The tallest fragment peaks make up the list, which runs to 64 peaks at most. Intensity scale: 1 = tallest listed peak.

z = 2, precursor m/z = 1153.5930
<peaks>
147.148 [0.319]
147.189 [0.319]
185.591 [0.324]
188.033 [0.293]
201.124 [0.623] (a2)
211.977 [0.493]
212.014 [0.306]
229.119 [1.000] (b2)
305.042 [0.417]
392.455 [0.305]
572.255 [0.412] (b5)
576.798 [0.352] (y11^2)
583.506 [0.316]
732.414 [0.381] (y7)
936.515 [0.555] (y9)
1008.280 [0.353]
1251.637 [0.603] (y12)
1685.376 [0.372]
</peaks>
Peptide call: DLLDDVADVVVTDGFTGNVTLK (90%)
Calculated monoisotopic mass: 2305.1689 Da; Precursor mass error: +1.1 ppm; Share of listed intensity explained: 51%; Bonds covered: 6 of 21; Protein: Phosphate acyltransferase (plsX, P71018); Location: 212-233; Taxon: Bacillus subtilis; Measured neutral mass: 2305.171 Da; Order not fixed by the main ion series: D1-L2, L3-D5, V6-V10, T12-D13, G14-F15, T16-K22

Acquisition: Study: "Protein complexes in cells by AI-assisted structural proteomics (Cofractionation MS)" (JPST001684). The biological source of the sample is Bacillus subtilis subsp. subtilis str. 168. Sample details: strain: 168. Protease: trypsin. Analysis was carried out on Q Exactive.